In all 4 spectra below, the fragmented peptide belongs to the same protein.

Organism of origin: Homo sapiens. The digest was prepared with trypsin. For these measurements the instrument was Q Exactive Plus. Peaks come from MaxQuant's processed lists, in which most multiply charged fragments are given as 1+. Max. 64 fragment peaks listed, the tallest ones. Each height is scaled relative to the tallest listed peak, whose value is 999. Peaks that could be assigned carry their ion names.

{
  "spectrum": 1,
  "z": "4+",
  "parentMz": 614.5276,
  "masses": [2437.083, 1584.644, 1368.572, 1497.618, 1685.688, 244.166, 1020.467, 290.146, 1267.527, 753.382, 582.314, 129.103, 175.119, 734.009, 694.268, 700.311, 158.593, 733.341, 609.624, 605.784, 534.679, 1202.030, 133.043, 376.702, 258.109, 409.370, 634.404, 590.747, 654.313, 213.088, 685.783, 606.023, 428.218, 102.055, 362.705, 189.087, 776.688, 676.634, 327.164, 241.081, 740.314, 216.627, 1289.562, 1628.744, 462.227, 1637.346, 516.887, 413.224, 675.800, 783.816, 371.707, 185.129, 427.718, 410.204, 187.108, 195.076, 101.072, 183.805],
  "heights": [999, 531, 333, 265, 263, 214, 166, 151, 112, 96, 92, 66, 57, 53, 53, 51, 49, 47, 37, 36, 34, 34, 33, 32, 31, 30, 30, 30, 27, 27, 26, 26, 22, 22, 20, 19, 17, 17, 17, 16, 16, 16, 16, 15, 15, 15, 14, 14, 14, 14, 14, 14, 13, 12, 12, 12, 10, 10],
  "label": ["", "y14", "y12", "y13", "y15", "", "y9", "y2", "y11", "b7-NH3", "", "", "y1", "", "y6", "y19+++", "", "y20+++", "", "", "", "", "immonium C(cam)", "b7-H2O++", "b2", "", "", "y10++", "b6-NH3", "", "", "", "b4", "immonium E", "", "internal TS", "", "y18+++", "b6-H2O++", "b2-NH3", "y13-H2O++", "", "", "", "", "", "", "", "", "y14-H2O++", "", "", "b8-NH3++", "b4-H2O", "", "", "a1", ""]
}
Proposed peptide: QEVAKDVTSETSC(+57.02)PTKDSSDDR
Match probability: 0.99
Competing matches: -

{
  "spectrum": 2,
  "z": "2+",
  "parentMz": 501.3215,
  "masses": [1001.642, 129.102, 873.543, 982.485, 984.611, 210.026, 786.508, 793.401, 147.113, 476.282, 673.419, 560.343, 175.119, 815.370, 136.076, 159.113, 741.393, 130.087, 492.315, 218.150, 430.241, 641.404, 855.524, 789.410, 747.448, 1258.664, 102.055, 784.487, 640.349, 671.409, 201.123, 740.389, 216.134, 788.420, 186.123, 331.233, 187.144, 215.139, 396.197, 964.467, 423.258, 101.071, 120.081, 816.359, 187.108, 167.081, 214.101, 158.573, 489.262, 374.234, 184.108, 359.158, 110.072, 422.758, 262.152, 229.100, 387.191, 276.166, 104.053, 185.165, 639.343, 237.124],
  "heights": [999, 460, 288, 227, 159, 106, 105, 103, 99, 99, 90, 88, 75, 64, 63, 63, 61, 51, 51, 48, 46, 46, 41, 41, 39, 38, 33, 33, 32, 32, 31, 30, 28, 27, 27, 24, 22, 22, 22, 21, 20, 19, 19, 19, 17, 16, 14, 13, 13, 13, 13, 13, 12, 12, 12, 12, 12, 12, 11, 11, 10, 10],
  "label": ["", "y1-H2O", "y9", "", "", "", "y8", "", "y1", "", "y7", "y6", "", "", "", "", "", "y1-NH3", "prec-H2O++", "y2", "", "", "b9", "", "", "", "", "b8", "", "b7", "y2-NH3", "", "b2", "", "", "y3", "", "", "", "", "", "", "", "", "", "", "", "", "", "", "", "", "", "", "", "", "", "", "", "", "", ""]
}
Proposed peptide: KSLLSAALAK
Match probability: 0.99
Competing matches: -

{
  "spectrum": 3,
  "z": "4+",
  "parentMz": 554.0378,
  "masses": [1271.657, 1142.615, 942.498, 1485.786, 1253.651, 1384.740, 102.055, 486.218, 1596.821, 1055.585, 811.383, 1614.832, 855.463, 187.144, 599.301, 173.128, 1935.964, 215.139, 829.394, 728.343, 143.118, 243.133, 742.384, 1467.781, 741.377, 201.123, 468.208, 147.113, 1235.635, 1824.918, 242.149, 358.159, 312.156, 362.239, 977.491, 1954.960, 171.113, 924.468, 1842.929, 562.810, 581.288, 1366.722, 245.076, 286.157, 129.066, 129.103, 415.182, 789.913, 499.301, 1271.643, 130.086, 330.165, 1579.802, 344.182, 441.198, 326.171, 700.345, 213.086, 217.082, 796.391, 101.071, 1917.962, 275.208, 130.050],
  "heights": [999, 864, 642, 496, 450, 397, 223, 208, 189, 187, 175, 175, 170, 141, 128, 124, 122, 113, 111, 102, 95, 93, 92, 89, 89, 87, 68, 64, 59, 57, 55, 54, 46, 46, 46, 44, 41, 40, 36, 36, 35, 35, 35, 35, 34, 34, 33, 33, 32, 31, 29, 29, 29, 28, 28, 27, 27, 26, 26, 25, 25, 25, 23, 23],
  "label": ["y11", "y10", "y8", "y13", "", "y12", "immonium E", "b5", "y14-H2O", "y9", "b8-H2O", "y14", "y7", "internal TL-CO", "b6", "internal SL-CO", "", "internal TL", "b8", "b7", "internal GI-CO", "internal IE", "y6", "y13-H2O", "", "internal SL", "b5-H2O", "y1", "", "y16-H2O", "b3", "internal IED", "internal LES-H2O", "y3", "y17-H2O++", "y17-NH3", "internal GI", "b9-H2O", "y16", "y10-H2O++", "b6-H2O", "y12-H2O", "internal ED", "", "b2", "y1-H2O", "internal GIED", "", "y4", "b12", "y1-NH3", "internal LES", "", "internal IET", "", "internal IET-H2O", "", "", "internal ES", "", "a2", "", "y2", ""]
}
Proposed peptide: AGIEDIETLESLSLDQHSKK
Match probability: 0.99
Competing matches: -

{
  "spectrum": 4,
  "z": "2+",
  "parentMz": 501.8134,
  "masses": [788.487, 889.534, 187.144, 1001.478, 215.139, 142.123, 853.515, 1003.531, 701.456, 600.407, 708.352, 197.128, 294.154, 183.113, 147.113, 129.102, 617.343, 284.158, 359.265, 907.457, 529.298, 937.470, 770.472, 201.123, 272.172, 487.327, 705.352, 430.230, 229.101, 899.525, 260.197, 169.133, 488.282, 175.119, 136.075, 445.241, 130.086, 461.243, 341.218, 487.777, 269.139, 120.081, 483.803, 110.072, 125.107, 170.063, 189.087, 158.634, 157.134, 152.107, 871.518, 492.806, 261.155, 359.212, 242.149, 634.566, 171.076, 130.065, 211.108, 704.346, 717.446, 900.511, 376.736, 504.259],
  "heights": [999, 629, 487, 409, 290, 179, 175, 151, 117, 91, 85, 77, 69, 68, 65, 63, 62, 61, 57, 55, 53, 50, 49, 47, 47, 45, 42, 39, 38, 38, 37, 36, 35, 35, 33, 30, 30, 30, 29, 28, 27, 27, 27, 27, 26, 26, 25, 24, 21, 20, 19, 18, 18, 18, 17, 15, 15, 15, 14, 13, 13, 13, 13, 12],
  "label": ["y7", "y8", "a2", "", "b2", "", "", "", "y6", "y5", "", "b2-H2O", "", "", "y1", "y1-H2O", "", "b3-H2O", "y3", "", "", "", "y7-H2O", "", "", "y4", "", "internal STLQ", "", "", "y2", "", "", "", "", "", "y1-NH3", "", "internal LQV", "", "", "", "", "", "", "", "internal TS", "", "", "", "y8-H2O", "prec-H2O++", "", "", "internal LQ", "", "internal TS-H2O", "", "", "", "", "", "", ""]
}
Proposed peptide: ITSTLQVLK
Match probability: 0.99
Competing matches: -

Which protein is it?
PDZ domain-containing protein 8 (PDZD8, Q8NEN9).

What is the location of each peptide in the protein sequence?
ITSTLQVLK (424-432), QEVAKDVTSETSCPTKDSSDDR (655-676), KSLLSAALAK (1070-1079), AGIEDIETLESLSLDQHSKK (1096-1115).

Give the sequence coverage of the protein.
5%, that is 61 of 1154 residues.